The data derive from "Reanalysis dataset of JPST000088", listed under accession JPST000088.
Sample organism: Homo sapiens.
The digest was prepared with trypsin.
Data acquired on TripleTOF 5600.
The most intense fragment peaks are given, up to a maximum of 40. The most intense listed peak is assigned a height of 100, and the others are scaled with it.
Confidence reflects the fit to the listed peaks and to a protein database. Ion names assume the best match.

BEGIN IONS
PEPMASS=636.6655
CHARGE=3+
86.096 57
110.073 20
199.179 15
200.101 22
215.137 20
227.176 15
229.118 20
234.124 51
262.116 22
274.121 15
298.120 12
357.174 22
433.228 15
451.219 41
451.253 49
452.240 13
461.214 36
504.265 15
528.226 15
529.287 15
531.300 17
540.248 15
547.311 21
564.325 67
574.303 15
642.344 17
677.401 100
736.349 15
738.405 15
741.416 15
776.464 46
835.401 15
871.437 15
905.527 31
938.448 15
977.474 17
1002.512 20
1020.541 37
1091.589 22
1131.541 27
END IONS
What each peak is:
564.325 → y4
677.401 → y5 +L
776.464 → y6 +V
905.527 → y7 +E
1020.541 → y8 +D
1091.589 → y9 +A
262.116 → b2 +NF
433.228 → y3-18
1002.512 → y8-18
234.124 → a2
227.176 → internal II
229.118 → internal EV
86.096 → imm L/I
Candidate peptides:
  NFAEIIEADEVLLFER (prob. 0.90)
Mods: none | Elemental formula: C87H134N20O28 | Calculated monoisotopic mass: 1906.9676 Da | Intensity explained: 49% | Cleavages seen: 7 of 15 | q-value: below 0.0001 | Protein: Ras-related GTP-binding protein B (RRAGB, Q5VZM2) | Position in protein: 254-269 | Taxon: Homo sapiens